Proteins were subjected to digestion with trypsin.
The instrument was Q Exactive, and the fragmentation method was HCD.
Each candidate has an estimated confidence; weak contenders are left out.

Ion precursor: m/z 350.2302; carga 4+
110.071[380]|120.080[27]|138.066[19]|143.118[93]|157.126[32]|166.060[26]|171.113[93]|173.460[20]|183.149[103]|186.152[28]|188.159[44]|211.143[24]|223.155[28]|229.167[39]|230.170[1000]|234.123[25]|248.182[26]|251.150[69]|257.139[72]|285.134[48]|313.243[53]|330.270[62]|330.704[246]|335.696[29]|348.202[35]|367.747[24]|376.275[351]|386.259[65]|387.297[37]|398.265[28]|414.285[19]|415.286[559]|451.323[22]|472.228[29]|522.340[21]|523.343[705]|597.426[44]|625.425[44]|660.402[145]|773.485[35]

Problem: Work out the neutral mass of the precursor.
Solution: Result 1396.892 Da; calc: (m/z − 1.00728) × 4.

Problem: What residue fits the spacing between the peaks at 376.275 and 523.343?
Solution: Observed difference: 147.068. Matching residue: phenylalanine (F). Residue mass: 147.068.

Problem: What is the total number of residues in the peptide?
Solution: A total of 8 residues.

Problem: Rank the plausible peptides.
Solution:
#1 LGK(+229.16)PLHFK(+229.16), probability 98%

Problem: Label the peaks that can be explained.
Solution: 230.170 (tag ion) | 523.343 (y2) | 415.286 (int(GK(+229.16))) | 110.071 (imm H) | 376.275 (y1) | 330.704 (y3++) | 660.402 (y3) | 183.149 (int(PL-CO)) | 171.113 (b2) | 143.118 (a2) | 257.139 (int(HF-CO)) | 251.150 (int(LH)) | 285.134 (int(HF)) | 597.426 (a4) | 625.425 (b4) | 348.202 (int(PLH)) | 773.485 (y4) | 223.155 (int(LH-CO)) | 120.080 (imm F) | 211.143 (int(PL))

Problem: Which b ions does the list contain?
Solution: b2 and b4.

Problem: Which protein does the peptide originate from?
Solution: Peptidyl-prolyl cis-trans isomerase CYP18-4 (CYP18-4, Q42406), residues 49 to 56.